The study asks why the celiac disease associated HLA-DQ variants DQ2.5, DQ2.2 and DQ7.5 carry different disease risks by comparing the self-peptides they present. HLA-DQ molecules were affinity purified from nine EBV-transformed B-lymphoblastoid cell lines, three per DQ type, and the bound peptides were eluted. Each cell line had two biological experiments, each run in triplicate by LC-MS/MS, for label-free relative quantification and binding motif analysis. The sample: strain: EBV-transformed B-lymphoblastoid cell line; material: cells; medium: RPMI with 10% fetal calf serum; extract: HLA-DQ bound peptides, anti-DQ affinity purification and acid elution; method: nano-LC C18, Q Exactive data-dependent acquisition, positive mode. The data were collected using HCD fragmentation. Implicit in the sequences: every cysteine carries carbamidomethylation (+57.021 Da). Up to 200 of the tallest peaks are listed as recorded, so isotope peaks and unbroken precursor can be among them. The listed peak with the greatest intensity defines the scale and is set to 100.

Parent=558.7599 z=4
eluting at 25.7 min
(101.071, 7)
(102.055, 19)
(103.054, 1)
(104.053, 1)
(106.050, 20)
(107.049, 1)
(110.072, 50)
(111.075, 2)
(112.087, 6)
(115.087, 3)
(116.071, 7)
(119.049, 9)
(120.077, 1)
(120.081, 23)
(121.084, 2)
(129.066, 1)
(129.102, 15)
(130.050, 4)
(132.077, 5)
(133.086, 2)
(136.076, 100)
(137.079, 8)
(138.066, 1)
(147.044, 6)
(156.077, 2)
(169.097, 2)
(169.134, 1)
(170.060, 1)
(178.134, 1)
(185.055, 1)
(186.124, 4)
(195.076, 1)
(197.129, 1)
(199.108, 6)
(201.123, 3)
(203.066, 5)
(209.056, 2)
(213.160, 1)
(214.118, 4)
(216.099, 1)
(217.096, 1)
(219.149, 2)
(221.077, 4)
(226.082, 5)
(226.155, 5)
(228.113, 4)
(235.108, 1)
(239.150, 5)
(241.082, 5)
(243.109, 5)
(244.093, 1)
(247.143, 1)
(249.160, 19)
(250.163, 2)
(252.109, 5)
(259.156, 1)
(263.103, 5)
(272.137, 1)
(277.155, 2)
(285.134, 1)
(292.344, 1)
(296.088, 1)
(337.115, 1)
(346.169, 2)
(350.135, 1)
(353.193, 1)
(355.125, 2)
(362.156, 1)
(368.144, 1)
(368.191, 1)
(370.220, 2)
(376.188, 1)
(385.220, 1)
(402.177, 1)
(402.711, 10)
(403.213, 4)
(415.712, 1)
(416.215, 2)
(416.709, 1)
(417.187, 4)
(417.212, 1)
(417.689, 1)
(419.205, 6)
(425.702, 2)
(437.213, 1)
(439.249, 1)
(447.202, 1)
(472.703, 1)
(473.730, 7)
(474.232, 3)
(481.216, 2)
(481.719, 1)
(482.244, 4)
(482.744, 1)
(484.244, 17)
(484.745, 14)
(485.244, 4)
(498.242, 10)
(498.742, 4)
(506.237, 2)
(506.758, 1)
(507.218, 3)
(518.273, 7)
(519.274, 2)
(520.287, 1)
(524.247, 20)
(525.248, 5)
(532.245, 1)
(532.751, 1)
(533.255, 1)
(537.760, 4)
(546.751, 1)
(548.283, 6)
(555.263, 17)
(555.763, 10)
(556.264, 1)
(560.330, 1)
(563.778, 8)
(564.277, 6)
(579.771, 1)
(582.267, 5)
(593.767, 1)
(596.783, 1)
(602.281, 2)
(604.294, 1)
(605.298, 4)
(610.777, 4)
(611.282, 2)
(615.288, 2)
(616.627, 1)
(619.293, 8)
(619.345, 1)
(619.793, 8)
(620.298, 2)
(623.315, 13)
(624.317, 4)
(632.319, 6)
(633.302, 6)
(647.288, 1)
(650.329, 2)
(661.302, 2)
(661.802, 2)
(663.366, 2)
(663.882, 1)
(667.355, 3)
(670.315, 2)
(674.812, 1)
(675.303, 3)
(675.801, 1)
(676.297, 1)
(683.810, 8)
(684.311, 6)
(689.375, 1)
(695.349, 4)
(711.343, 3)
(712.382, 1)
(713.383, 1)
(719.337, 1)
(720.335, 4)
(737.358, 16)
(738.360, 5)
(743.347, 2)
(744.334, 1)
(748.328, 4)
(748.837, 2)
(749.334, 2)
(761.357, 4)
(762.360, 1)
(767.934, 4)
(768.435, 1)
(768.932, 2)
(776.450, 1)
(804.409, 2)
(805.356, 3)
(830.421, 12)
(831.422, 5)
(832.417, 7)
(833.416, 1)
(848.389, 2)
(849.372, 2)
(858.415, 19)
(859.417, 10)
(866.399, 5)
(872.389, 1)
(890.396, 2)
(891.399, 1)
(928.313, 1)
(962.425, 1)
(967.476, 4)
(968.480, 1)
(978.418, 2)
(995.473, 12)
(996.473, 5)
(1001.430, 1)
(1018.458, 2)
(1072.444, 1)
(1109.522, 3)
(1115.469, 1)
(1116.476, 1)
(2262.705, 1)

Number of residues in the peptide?
The peptide has 17 residues.

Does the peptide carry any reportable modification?
Modifications to report: none.

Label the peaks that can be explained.
106.050 y1, 221.077 y2, 368.144 y3, 524.247 y4, 623.315 y5, 737.358 y6, 866.399 y7, 277.155 b2, 548.283 b4, 711.343 b5, 858.415 b6, 995.473 b7, 498.242 b7++, 1109.522 b8, 555.263 b8++, 619.293 b9++, 683.810 b10++, 748.328 b11++, 805.356 b12++, 203.066 y2-H2O, 350.135 y3-H2O, 506.237 y4-H2O, 507.218 y4-NH3, 605.298 y5-H2O, 720.335 y6-NH3, 848.389 y7-H2O, 849.372 y7-NH3, 546.751 b8-NH3++, 610.777 b9-NH3++, 674.812 b10-H2O++, 675.303 b10-NH3++, 249.160 a2, 520.287 a4, 830.421 a6, 967.476 a7, 186.124 internal NV-CO, 214.118 internal NV, 216.099 internal EN-CO, 226.082 internal EN-H2O, 235.108 internal FD-CO, 243.109 internal NQ, 244.093 internal EN, 252.109 internal HN, 263.103 internal FD, 272.137 internal DR, 285.134 internal FH, 370.220 internal NVR, 385.220 internal LDR, 419.205 internal RFD, 518.273 internal VRFD, 582.267 internal DRYF, 101.071 imm(Q), 102.055 imm(E), 110.072 imm(H), 112.087 imm(R-NH3), 120.081 imm(F), 136.076 imm(Y), 111.075 imm(H) isotope, 121.084 imm(F) isotope, 137.079 imm(Y) isotope, 250.163 a2 isotope, 498.742 b7++ isotope, 519.274 internal VRFD isotope, 525.248 y4 isotope, 555.763 b8++ isotope, 556.264 b8++ 2nd isotope, 611.282 b9-NH3++ isotope, 619.793 b9++ isotope, 620.298 b9++ 2nd isotope, 624.317 y5 isotope, 675.801 b10-NH3++ isotope, 676.297 b10-NH3++ 2nd isotope, 684.311 b10++ isotope, 738.360 y6 isotope, 831.422 a6 isotope, 859.417 b6 isotope, 968.480 a7 isotope, 996.473 b7 isotope

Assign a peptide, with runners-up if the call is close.
#1 YLDRYFHNQEENVRFDS (0.99)

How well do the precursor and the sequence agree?
The m/z should be 558.7581 in theory, so the error is +3.3 ppm.

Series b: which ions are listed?
b2, b4, b5, b6, b7, b8, b9, b10, b11 and b12.